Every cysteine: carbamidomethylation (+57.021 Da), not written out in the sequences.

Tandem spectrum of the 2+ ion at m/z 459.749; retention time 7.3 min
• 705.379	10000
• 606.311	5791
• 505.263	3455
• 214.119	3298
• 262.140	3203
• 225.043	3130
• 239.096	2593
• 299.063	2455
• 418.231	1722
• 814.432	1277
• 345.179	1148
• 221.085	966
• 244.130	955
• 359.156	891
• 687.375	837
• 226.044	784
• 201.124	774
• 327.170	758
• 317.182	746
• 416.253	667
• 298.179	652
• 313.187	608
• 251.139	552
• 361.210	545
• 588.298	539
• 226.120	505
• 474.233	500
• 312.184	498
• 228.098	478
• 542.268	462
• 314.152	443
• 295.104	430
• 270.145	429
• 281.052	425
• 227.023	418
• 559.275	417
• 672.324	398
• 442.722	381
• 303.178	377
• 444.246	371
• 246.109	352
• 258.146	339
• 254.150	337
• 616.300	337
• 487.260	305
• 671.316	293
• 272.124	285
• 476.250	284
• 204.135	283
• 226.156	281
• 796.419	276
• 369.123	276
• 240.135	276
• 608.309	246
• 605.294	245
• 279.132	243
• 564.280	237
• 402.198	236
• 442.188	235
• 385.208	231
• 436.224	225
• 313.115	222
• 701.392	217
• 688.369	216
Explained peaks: 262.140 (y(2)), 361.210 (y(3)), 418.231 (y(4)), 505.263 (y(5)), 606.311 (y(6)), 705.379 (y(7)), 214.119 (b(2)), 313.187 (b(3)), 244.130 (y(2)-H2O), 588.298 (y(6)-H2O), 687.375 (y(7)-H2O), 201.124 (int(VT)), 228.098 (int(TSG-H2O)), 246.109 (int(TSG)), 272.124 (int(GVD)), 345.179 (int(VTSG)), 359.156 (int(SGVD))
Suggested sequence: NVVTSGVDK 99%
Modified residues: none; Molecular formula: C38H67N11O15; Monoisotopic mass: 917.4818 Da; Explained intensity: 57%; Measured neutral mass: 917.483 Da; Order taken from the database: N1-V2, D8-K9

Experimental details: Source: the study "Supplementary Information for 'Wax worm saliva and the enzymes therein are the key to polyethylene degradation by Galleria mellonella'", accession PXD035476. The sample derives from Galleria mellonella. The study asks whether wax worm (Galleria mellonella larva) saliva and its enzymes oxidize and depolymerize polyethylene. Saliva proteins were profiled by shotgun proteomics, and fractions from size exclusion and ion exchange chromatography were analysed to narrow down candidate oxidases. Sample details: material: saliva; time: larva; medium: beeswax. Cleaved with trypsin. The experiment used Q Exactive HF as its mass spectrometer.